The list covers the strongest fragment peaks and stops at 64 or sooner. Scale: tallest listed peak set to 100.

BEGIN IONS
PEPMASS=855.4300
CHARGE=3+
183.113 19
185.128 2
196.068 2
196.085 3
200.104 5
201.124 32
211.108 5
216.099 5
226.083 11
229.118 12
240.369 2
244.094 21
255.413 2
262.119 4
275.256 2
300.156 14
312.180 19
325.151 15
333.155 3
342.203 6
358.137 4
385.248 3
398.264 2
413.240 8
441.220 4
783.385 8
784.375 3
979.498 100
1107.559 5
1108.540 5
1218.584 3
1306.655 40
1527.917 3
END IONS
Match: EVNENFAIDLIAQQPVNEVEHR, probability 90%
Modified residues: none; Theoretical neutral mass: 2563.2667 Da; Matched intensity: 87%; Bond coverage: 7 of 21; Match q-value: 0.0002
Matched peaks: internal AI (185.128), internal AQ (200.104), a2 (201.124), b2-H2O (211.108), internal NE-CO (216.099), internal NE-H2O (226.083), b2 (229.118), internal NE (244.094), internal NF (262.119), internal AID (300.156), y2 (312.180), b3-H2O (325.151), internal NFA (333.155), internal IDL (342.203), internal NEN (358.137), internal AIDL (413.240), y3 (441.220), y6 (783.385), y8 (979.498), y9 (1107.559), y10-NH3 (1218.584), y11 (1306.655)

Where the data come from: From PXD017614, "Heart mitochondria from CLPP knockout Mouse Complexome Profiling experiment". Organism of origin: Mus musculus. Sample conditions: material: heart mitochondria; extract: digitonin, BN-PAGE gel slices. Protease for the digest: trypsin. Instrument for these spectra: Q Exactive. Processing: isotope clusters collapsed and converted to charge 1; other peaks left as measured.